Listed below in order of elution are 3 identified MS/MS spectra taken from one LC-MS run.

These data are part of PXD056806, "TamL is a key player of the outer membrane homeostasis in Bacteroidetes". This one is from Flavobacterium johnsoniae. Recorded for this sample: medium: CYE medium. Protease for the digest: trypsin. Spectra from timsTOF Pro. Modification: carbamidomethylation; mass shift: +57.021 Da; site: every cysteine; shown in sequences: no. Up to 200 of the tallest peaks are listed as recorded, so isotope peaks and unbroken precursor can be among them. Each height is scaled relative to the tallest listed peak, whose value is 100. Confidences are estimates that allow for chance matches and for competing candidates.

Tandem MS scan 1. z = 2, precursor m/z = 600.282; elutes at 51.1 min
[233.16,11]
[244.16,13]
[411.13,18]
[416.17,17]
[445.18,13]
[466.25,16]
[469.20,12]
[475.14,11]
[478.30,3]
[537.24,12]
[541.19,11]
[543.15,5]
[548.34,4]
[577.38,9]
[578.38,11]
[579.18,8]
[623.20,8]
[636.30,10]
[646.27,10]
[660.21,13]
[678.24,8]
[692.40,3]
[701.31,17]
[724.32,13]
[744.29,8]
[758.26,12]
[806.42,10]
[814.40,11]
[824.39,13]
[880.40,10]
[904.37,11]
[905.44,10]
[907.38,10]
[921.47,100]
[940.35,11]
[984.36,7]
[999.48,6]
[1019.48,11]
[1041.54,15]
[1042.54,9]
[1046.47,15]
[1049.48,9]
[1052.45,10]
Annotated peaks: 478.30: y4+, 577.38: y5+ +V, 692.40: y6+ +D, 921.47: y8+ +DN, 623.20: b5+, 1019.48: y9-NH3+
First choice: YDDNDVAIFK
Probability: 0.90
Runners-up: none close

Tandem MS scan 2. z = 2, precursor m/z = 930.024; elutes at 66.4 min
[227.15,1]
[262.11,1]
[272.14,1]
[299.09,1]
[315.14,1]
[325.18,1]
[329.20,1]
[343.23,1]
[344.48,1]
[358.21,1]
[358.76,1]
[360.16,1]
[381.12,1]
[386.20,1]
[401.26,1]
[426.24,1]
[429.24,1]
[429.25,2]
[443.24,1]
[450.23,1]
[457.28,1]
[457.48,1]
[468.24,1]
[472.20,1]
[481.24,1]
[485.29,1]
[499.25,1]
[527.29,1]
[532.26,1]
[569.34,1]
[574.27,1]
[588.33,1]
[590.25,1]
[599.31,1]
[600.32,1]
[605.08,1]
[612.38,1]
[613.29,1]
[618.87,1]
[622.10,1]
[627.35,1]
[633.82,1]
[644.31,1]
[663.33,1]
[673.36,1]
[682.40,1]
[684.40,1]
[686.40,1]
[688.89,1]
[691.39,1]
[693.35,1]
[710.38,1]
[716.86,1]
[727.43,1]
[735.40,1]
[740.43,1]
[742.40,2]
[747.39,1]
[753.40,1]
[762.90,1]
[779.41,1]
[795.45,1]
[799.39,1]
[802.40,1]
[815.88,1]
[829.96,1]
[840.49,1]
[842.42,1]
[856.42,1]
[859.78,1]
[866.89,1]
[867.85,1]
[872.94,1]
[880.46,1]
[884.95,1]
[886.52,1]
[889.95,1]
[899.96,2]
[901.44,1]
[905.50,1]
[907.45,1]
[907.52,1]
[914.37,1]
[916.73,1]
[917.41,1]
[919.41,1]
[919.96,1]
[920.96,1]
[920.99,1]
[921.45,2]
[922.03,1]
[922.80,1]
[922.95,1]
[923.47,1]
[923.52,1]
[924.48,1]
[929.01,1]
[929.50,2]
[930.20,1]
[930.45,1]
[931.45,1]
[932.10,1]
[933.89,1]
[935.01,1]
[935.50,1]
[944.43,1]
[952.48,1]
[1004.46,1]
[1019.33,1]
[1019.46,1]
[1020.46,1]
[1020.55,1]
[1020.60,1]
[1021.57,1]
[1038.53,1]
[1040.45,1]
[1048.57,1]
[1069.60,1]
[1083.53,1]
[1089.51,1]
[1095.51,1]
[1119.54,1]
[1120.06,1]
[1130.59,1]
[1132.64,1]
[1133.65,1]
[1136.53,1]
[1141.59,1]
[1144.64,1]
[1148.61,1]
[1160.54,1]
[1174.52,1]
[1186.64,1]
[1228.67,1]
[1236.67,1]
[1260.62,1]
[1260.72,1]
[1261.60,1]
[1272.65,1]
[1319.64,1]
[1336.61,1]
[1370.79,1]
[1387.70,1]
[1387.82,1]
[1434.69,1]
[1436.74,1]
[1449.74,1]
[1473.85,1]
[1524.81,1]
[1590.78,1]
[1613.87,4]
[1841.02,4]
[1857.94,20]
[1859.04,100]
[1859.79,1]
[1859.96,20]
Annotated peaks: 588.33: y5+, 905.50: y8+ +GFL, 1132.64: y10+ +LN, 1260.72: y11+ +K, 1473.85: y13+ +VN, 829.96: y15++ +AN, 886.52: y16++ +I, 386.20: b4+, 599.31: b6+ +VN, 840.49: b8+ +KL, 1370.79: b13+, 1613.87: b15+ +DQ, 684.40: y6-NH3+, 468.24: b5-NH3+, 710.38: b7-NH3+, 1141.59: b11-NH3+, 627.35: b12-H2O++, 358.21: a4+, 1859.04: precursor+
First choice: SIANVNKLNGFLVDQVK
Probability: 0.90
Runners-up: none close

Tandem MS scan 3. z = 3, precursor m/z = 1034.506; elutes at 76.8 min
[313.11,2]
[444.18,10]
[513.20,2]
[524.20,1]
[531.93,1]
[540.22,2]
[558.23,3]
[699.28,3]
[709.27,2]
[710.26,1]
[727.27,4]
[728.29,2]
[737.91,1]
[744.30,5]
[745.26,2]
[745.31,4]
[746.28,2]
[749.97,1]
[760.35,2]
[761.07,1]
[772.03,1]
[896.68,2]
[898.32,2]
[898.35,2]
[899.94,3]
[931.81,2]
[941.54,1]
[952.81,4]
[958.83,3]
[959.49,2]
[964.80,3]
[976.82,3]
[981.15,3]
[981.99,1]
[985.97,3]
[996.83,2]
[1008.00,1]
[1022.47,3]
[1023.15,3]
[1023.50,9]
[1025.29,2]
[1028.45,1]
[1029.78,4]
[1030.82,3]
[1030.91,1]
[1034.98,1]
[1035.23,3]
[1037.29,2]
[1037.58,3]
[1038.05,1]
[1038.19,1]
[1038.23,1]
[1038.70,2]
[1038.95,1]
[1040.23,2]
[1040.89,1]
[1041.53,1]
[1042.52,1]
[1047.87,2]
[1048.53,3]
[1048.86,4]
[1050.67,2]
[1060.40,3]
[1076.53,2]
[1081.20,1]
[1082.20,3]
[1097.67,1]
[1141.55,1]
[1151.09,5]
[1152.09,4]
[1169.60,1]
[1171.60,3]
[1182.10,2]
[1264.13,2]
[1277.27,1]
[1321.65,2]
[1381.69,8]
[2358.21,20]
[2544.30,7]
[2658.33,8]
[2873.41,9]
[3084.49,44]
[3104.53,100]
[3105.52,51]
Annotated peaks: 1041.53: y11+, 1169.60: y12+ +Q, 1151.09: y22++, 2358.21: y23+ +G, 2544.30: y24+ +W, 2658.33: y25+ +N, 2873.41: y27+ +NT, 444.18: b4+, 558.23: b5+ +N, 744.30: b6+ +W, 1028.45: b9+ +GNL, 1141.55: b10+ +L, 1023.50: y11-H2O+, 1264.13: y24-NH3++, 540.22: b5-H2O+, 727.27: b6-NH3+, 898.35: b8-NH3+, 745.31: b6+ iso1
First choice: NNNTNWGNLLYQTAINTQHGLSLSGGGEK
Probability: 0.90
Runners-up: none close